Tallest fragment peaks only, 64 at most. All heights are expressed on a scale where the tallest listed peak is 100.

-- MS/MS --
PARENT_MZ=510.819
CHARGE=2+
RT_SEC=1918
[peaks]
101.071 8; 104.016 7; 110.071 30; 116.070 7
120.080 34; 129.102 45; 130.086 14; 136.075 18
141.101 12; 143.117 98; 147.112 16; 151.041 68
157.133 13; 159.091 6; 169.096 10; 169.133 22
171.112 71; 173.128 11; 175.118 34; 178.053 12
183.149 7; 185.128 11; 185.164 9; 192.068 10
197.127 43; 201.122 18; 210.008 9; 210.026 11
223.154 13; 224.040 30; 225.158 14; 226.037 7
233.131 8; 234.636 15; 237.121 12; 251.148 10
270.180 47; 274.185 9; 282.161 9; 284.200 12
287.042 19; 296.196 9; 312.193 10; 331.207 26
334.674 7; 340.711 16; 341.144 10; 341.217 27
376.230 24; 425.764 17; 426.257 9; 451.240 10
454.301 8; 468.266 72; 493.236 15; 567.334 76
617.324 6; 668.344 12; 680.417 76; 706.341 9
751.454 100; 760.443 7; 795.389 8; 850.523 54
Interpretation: GIVALVHGVR (99%)
Chemical formula: C46H81N15O11; Bond coverage: 8 of 9; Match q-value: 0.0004; Residues whose order the peaks leave open: G1-I2
Annotated peaks: 751.454 y7; 143.117 a2; 567.334 y5; 680.417 y6; 468.266 y4; 171.112 b2; 850.523 y8; 270.180 b3; 175.118 y1; 110.071 immonium H; 341.217 b4; 331.207 y3; 376.230 y7²⁺; 425.764 y8²⁺; 340.711 y6²⁺; 157.133 int. AL-CO; 185.128 int. AL; 451.240 y4-NH3; 274.185 y2; 454.301 b5

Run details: Protein digestion was performed with trypsin. Instrument used: Q Exactive HF.